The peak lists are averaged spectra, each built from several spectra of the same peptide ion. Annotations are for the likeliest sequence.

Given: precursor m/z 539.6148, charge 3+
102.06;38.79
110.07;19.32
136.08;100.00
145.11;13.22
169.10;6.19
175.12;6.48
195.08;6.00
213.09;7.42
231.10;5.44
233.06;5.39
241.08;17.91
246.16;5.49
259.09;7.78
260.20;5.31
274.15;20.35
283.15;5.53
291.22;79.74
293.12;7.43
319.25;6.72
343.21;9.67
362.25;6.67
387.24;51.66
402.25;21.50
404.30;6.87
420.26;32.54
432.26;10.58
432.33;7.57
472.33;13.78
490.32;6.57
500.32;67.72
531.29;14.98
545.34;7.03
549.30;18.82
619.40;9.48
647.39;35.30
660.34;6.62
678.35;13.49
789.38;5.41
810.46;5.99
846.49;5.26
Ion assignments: imm(E) 102.06 | imm(Y) 136.08 | intact tag 145.11 | internal EE-CO 231.10 | internal EE-H2O 241.08 | a(1) 246.16 | internal EE 259.09 | b(1) 274.15 | y(1) 291.22 | internal YE 293.12 | b(2) 387.24 | y(2)-H2O 402.25 | y(2) 420.26 | a(3) 472.33 | b(3) 500.32 | y(3)-H2O 531.29 | y(3) 549.30 | a(4) 619.40 | b(4) 647.39 | y(4)-H2O 660.34 | y(4) 678.35 | y(5)-H2O 789.38 | b(5) 810.46
Interpretation: [iTRAQ4plex]-ELIFYEEEEK[iTRAQ4plex]
Match confidence: 99%
Runners-up: none
Mods: an iTRAQ 4-plex tag on the N-terminus and an iTRAQ 4-plex tag on K10; Intensity explained: 82%

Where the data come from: The sample under study is from Plasmodium falciparum. Precursors were fragmented using HCD.